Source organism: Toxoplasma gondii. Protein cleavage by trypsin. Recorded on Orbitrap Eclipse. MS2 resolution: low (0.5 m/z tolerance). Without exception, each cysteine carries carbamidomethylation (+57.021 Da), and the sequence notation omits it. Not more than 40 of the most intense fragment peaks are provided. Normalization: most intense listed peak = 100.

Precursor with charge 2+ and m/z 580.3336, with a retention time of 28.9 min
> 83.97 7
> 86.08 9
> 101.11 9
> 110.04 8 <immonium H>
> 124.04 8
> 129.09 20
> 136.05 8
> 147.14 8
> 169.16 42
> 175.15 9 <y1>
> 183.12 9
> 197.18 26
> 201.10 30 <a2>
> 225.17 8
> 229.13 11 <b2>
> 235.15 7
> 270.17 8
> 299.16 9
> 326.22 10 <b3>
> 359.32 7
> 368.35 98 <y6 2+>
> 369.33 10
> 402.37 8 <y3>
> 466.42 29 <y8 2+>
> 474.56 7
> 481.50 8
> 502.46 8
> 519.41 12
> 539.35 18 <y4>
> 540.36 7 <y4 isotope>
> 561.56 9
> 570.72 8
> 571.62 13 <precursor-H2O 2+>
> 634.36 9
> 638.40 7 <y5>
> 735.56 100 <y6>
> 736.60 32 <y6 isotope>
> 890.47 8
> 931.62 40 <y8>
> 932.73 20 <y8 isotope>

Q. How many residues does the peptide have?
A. The peptide has 10 residues.

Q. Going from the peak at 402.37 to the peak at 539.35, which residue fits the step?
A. Observed difference: 136.98. Matching residue: histidine (H). Residue mass: 137.06.

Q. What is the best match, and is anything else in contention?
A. EVPVPVHVQR
Confidence: firm

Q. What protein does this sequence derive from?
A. Alveolin domain containing intermediate filament IMC4 (ALV4, A0A125YPZ0), residues 274 to 283.

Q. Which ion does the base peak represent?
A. The ion y6 accounts for m/z 735.56: the last 6 residues (PVHVQR), charge 1+.

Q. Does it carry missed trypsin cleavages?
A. There are none.